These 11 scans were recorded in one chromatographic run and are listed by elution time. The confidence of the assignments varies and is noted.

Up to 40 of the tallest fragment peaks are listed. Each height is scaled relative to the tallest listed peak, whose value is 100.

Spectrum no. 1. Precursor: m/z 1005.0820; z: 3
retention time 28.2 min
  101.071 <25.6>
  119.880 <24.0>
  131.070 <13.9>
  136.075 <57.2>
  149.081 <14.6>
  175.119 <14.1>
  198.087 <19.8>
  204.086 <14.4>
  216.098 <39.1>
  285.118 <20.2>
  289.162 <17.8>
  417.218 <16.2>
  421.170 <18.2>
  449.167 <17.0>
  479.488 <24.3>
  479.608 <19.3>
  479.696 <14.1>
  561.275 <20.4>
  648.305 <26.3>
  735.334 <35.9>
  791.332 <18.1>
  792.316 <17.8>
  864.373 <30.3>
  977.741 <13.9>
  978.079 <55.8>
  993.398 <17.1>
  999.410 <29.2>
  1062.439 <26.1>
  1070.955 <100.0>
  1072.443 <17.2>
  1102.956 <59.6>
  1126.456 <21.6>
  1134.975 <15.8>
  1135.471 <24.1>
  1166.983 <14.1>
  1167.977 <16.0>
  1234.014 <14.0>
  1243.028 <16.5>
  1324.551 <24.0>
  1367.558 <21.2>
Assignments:
- 101.071: a1+
- 136.075: immonium Y
- 175.119: y1+
- 198.087: b2-H2O+
- 216.098: b2+
- 285.118: b3-H2O+
- 289.162: y3+
- 417.218: y4+
- 449.167: b4-NH3+
- 561.275: y6+
- 648.305: y7+
- 735.334: y8+
- 791.332: b7-H2O+
- 792.316: b7-NH3+
- 999.410: parent-NH3+++
- 1070.955: y20-CH4SO++
- 1102.956: y20++
- 1166.983: y21++
Proposed peptide: QSSYSQQPYNNQGQQQNM(ox)ESSGSQGGR plus a sodium ion in place of a proton (+21.982 Da), site not determined (prob. 40%)

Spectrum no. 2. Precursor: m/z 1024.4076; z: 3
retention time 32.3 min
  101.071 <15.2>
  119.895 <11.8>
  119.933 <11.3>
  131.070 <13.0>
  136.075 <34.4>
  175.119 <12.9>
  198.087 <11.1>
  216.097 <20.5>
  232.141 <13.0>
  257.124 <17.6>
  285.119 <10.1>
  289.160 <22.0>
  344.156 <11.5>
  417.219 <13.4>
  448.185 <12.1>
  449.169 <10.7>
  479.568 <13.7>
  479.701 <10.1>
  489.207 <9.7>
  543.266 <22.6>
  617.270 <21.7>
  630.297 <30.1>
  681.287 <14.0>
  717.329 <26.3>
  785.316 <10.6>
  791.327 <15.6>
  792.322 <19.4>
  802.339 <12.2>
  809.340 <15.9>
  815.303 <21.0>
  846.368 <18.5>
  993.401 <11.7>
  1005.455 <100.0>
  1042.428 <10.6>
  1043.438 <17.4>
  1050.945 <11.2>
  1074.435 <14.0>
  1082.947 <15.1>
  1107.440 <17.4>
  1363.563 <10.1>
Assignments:
- 101.071: a1+
- 136.075: immonium Y
- 175.119: y1+
- 198.087: b2-H2O+
- 216.097: b2+
- 232.141: y2+
- 257.124: int. QQ
- 285.119: b3-H2O+
- 289.160: y3+
- 344.156: int. SQQ
- 417.219: y4+
- 448.185: b4-H2O+
- 449.169: b4-NH3+
- 489.207: int. PYNN
- 543.266: y6-H3PO4+
- 617.270: int. PYNNQ
- 630.297: y7-H3PO4+
- 681.287: b6+
- 717.329: y8-H3PO4+
- 791.327: b7-H2O+
- 792.322: b7-NH3+
- 809.340: b7+
- 815.303: y8+
- 846.368: y9-H3PO4+
- 993.401: y10-H3PO4+
- 1082.947: y20-H3PO4++
- 1107.440: y11-H3PO4+
- 1363.563: y13-H3PO4+
Proposed peptide: QSSYSQQPYNNQGQQQNM(ox)ESSGS(ph)QGGR (prob. 80%) / QSSYSQQPYNNQGQQQNM(ox)ESS(ph)GSQGGR (prob. 15%)
Same sequence; the site is what is uncertain.

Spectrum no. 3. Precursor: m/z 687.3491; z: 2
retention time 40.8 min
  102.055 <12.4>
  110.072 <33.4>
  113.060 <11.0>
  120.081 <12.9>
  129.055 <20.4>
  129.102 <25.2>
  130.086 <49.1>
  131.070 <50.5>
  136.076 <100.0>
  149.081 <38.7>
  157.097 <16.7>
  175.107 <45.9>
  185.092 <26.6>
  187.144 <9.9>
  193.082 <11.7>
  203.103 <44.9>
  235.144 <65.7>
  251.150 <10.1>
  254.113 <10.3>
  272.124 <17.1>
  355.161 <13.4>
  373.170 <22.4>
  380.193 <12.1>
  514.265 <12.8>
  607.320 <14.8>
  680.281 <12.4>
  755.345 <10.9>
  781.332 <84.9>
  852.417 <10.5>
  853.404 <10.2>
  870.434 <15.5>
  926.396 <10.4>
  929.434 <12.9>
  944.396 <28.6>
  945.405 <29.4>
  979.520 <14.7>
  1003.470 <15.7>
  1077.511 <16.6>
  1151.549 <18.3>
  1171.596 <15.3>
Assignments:
- 102.055: immonium E
- 110.072: immonium H
- 175.107: a2+
- 185.092: b2-H2O+
- 193.082: y2+
- 203.103: b2+
- 272.124: b3-H2O+
- 373.170: b4-H2O+
- 380.193: int. EHL
- 514.265: y5+
- 852.417: y8-H2O+
- 853.404: y8-NH3+
- 870.434: y8+
- 1171.596: y11+
Proposed peptide: TTSTIQVEHLASS (prob. 90%)

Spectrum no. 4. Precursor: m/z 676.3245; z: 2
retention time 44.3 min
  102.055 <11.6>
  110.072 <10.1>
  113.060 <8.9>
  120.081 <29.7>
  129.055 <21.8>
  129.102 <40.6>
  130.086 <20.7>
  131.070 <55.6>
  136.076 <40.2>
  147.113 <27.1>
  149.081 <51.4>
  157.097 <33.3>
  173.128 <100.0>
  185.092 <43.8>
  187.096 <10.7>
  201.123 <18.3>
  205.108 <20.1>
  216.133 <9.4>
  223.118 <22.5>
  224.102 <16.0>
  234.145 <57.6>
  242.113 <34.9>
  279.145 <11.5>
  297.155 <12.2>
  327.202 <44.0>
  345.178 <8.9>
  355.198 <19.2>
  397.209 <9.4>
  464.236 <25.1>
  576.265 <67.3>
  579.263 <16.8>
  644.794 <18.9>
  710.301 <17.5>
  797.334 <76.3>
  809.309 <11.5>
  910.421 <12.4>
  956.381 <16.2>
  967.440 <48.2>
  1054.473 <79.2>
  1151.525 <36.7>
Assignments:
- 102.055: immonium E
- 129.102: y1-H2O+
- 130.086: y1-NH3+
- 147.113: y1+
- 157.097: int. PS-CO
- 173.128: a2+
- 185.092: int. PS
- 201.123: b2+
- 216.133: y2-H2O+
- 224.102: int. PSG-H2O
- 234.145: y2+
- 242.113: int. PSG
- 345.178: y3-H2O+
- 355.198: int. LPSG
- 464.236: y4+
- 576.265: y11++
- 579.263: y5+
- 710.301: y6+
- 797.334: y7+
- 910.421: y8+
- 967.440: y9+
- 1054.473: y10+
- 1151.525: y11+
Proposed peptide: SLPSGISMDTESK (prob. 99%)

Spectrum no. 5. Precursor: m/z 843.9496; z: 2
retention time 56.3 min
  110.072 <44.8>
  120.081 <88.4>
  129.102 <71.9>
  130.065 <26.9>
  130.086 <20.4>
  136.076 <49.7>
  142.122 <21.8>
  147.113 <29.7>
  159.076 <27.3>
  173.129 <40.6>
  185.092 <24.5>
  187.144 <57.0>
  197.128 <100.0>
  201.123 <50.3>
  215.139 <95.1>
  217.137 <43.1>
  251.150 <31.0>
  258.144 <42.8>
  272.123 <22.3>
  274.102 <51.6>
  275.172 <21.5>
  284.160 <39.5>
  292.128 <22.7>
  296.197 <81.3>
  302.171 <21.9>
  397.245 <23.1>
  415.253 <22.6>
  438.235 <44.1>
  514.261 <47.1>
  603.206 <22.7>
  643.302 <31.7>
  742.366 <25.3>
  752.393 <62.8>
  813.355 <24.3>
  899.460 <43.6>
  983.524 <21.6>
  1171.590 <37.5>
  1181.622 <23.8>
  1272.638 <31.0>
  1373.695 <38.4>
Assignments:
- 110.072: immonium H
- 159.076: int. AS
- 173.129: int. TV-CO
- 187.144: a2+
- 197.128: b2-H2O+
- 201.123: int. TV
- 215.139: b2+
- 251.150: int. HL
- 284.160: int. TVT-H2O
- 296.197: b3-H2O+
- 302.171: int. TVT
- 397.245: b4-H2O+
- 415.253: b4+
- 514.261: y5+
- 643.302: y6+
- 742.366: y7+
- 1171.590: y11+
- 1272.638: y12+
- 1373.695: y13+
Proposed peptide: LTVTTSTIQVEHLASS (prob. 98%)

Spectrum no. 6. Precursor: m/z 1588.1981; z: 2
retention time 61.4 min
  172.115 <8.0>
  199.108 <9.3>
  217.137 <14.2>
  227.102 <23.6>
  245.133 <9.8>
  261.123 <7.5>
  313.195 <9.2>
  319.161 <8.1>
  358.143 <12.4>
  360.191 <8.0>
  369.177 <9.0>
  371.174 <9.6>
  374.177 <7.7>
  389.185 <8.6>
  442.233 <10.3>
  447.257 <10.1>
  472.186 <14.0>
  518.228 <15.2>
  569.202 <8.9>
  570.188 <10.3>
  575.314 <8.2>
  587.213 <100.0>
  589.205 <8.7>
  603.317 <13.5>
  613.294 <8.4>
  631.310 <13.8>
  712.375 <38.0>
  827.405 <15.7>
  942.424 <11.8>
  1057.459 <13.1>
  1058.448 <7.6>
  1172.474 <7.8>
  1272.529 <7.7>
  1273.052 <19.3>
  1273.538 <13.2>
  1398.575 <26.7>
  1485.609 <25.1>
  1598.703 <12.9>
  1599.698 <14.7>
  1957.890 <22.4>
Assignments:
- 199.108: int. PE-CO
- 217.137: a2+
- 227.102: int. PE
- 245.133: b2+
- 261.123: int. PY
- 319.161: y3+
- 358.143: int. PEM
- 360.191: int. PYV
- 374.177: b3+
- 447.257: y4+
- 472.186: int. PEMN
- 518.228: b5+
- 575.314: y5+
- 587.213: int. PEMND
- 603.317: a6+
- 613.294: b6-H2O+
- 631.310: b6+
- 712.375: y6+
- 827.405: y7+
- 942.424: y8+
- 1057.459: y9+
- 1172.474: y10+
- 1272.529: y22++
- 1398.575: y12+
- 1485.609: y13+
- 1598.703: y14+
- 1599.698: y14+ iso1
- 1957.890: y17+
Proposed peptide: MLESGLPEMNDPYVLSPEDDDDHQKDGK selected as M+1 (prob. 85%) / MLESGLPEMN(deam)DPYVLSPEDDDDHQKDGK (prob. 15%)
A deamidated peptide is hard to tell from a heavier isotope of the unmodified one.

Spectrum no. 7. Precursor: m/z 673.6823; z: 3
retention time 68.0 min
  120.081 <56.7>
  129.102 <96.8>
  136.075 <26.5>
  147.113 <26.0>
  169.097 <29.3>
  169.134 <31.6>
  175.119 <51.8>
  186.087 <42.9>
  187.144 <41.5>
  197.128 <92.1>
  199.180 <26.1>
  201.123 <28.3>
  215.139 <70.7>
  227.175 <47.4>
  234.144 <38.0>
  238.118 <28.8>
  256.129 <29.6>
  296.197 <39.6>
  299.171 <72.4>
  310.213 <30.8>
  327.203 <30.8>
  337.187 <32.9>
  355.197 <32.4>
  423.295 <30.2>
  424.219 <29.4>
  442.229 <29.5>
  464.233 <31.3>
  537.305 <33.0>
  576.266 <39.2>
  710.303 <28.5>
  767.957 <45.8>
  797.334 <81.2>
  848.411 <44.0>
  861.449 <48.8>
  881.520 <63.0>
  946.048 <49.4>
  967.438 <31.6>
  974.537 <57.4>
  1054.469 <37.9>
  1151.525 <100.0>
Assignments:
- 129.102: y1-H2O+
- 147.113: y1+
- 187.144: a2+
- 197.128: b2-H2O+
- 215.139: b2+
- 234.144: y2+
- 238.118: int. PAS-H2O
- 256.129: int. PAS
- 296.197: b3-H2O+
- 355.197: int. VPAS
- 442.229: int. PASVS
- 464.233: y4+
- 576.266: y11++
- 710.303: y6+
- 797.334: y7+
- 967.438: y9+
- 1054.469: y10+
- 1151.525: y11+
Proposed peptide: LTVPASVSLPSGISMDTESK (prob. 90%)

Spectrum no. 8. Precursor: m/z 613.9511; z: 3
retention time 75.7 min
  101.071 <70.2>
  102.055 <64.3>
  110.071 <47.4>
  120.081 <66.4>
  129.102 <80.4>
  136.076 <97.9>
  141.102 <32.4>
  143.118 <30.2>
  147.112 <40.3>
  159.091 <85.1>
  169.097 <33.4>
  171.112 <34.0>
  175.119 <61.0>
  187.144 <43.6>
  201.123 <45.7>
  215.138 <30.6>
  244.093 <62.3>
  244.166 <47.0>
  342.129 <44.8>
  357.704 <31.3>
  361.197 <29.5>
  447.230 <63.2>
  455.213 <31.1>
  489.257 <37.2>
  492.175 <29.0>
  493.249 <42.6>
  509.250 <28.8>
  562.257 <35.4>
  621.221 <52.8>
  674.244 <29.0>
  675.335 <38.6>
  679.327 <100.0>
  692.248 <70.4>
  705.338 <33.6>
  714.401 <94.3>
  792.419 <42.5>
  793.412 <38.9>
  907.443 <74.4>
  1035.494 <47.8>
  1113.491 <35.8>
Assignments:
- 101.071: immonium Q
- 102.055: immonium E
- 159.091: immonium W
- 175.119: y1+
- 361.197: y2+
- 489.257: y3+
- 492.175: b4+
- 509.250: y7-H2O++
- 621.221: b5+
- 674.244: b6-H2O+
- 679.327: y4+
- 692.248: b6+
- 792.419: y5+
- 907.443: y6+
- 1035.494: y7+
Proposed peptide: M(ox)TDQEAIQDLW(kyn)QWR (prob. 85%)

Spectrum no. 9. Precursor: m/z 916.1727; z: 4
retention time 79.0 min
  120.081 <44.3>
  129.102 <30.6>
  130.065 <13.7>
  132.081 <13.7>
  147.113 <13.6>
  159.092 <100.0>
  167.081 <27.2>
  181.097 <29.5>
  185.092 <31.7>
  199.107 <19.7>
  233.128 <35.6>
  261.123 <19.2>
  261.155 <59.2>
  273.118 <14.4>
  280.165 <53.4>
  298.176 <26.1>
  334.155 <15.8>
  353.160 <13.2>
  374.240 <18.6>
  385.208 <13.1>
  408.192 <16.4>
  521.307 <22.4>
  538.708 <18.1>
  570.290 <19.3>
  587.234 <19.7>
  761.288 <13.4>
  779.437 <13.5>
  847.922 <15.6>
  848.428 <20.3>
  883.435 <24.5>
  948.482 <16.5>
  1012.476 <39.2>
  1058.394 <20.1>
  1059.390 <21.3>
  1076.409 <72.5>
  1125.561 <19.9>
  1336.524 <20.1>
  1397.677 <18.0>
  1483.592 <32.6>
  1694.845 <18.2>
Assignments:
- 120.081: immonium F
- 129.102: y1-H2O+
- 147.113: y1+
- 159.092: immonium W
- 167.081: int. PS-H2O
- 181.097: int. PT-H2O
- 185.092: int. PS
- 199.107: int. PT
- 233.128: int. PY-CO
- 261.123: int. PY
- 261.155: y2+
- 273.118: int. SGQ
- 280.165: int. PSI-H2O
- 298.176: int. PSI
- 334.155: int. FW
- 374.240: y3+
- 385.208: int. PTVS
- 408.192: int. PYF
- 521.307: y4+
- 538.708: b9++
- 570.290: int. PTVSGQ
- 587.234: b10++
- 761.288: b6+
- 847.922: y15++
- 848.428: y15++ iso1
- 883.435: y7+
- 948.482: y8-CH4SO+
- 1012.476: y8+
- 1058.394: b9-H2O+
- 1059.390: b9-NH3+
- 1076.409: b9+
- 1125.561: y9+
- 1336.524: b11+
- 1397.677: y12+
- 1483.592: b12+
- 1694.845: y15+
Proposed peptide: MEESHFNSNPYFWPSIPTVSGQIENTM(ox)FINK selected as M+1 (prob. 90%)

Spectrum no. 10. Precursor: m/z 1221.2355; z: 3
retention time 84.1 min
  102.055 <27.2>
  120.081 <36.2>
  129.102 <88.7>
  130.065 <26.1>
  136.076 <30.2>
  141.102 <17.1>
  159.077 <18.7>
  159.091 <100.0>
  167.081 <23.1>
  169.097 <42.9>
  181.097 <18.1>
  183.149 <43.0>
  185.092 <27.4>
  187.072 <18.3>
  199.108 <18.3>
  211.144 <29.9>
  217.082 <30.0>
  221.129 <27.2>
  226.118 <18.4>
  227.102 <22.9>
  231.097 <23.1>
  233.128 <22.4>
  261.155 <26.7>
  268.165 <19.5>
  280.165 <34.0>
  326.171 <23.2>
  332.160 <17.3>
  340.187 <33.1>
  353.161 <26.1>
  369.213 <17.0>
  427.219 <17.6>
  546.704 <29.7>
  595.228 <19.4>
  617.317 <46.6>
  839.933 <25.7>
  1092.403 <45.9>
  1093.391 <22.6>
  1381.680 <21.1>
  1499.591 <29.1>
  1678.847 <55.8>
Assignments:
- 102.055: immonium E
- 120.081: immonium F
- 129.102: y1-H2O+
- 136.076: immonium Y
- 159.091: immonium W
- 261.155: y2+
- 546.704: b9++
- 595.228: b10++
- 839.933: y15++
- 1092.403: b9+
- 1381.680: y12+
- 1499.591: b12+
- 1678.847: y15+
Proposed peptide: M(ox)EESHFNSNPYFWPSIPTVSGQIENTMFINK selected as M+1 (prob. 55%)

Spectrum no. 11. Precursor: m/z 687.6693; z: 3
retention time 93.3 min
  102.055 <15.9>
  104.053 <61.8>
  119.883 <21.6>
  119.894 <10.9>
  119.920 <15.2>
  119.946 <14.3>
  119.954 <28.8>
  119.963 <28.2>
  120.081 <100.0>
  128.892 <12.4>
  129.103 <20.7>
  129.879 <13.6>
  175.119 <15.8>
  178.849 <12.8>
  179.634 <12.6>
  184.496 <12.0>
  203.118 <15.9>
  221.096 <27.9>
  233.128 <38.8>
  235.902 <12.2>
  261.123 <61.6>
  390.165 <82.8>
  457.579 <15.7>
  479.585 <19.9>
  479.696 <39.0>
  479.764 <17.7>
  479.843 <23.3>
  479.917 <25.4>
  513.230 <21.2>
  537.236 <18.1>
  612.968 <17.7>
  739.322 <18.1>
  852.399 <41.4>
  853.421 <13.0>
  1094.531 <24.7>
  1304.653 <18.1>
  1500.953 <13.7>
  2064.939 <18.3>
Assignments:
- 102.055: immonium E
- 104.053: immonium M
- 120.081: immonium F
- 221.096: y2+
- 390.165: int. PYE
- 513.230: b5+
- 739.322: b7+
- 852.399: b8+
- 1094.531: b10+
- 1304.653: b12+
Proposed peptide: TN(-nh3)GKEPELLEPIPYEFMA (prob. 35%)

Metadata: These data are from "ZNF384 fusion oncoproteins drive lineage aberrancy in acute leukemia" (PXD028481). This one is from Homo sapiens. Proteins were cut into peptides with trypsin. The measurements used Q Exactive as the mass spectrometer and HCD for fragmentation.